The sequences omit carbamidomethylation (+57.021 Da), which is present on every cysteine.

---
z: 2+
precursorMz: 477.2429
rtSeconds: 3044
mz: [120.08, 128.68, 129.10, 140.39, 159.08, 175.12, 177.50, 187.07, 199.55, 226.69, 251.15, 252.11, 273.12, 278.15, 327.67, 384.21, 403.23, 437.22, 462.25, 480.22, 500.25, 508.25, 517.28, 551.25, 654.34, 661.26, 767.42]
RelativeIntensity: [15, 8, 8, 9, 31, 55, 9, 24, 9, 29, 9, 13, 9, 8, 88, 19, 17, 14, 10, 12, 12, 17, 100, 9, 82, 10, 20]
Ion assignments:
159.08  a(2)
175.12  y(1)
187.07  b(2)
251.15  int(LH)
252.11  int(HN)
273.12  y(2)-NH3
327.67  y(5)^2+
384.21  y(6)^2+
403.23  y(3)
437.22  b(4)
480.22  int(HNLD)
500.25  y(4)-NH3
517.28  y(4)
551.25  b(5)
654.34  y(5)
767.42  y(6)
Top candidate: DALHNLDR
Assignment confidence: 99%
Molecular formula: C39H64N14O14 | Error: -1.5 ppm | Explained intensity: 79% | Bonds covered: 5 of 7 | From protein: Serine/arginine-rich splicing factor 10 (SRSF10, O75494) | Measured neutral mass: 952.471 Da | Specificity: one end was not made by the enzyme | Order not shown by the fragments: D1-A2, L6-D7

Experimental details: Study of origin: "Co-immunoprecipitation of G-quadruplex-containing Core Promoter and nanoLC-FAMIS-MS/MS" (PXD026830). The sample was prepared from Homo sapiens. Proteins were subjected to digestion with trypsin. Instrument: Orbitrap Exploris 480 (fragmentation by HCD).